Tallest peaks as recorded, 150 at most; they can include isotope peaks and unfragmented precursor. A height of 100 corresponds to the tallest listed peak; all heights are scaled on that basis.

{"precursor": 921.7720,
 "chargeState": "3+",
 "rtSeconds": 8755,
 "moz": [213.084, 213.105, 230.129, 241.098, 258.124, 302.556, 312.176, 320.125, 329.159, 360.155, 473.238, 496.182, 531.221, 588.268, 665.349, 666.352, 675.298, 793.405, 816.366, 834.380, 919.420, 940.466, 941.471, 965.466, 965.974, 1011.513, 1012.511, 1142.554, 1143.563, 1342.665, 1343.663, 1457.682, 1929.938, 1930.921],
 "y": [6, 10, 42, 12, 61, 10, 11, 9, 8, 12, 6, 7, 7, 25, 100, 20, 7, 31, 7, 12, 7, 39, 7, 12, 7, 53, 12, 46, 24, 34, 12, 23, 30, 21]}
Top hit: WAASDFGVPDFLDSLMAFQPQQHR 99%
Formula: C126H179N33O36S | Monoisotopic mass: 2762.2911 Da | Bonds covered: 12 of 23 | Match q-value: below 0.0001
Assigned peaks:
y2	312.176
y5	665.349
y6	793.405
y7	940.466
y8	1011.513
y9	1142.554
y11	1342.665
y12	1457.682
y16	1929.938
y16++	965.466
b2	258.124
b3	329.159
b5	531.221
b8	834.380
b8-H2O	816.366
a2	230.129
internal DFG	320.125
internal PDF	360.155
internal PDFL	473.238
internal PDFLD	588.268
internal PDFLDS	675.298
y5 isotope	666.352
y7 isotope	941.471
y16++ isotope	965.974
y8 isotope	1012.511
y9 isotope	1143.563
y11 isotope	1343.663

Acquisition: Sample from Microbacterium sp. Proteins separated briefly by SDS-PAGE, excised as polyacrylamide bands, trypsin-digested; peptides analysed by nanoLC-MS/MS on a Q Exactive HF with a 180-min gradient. Experimental condition: strain: Viu2A. The sample was digested using trypsin. Instrument used: Q Exactive HF.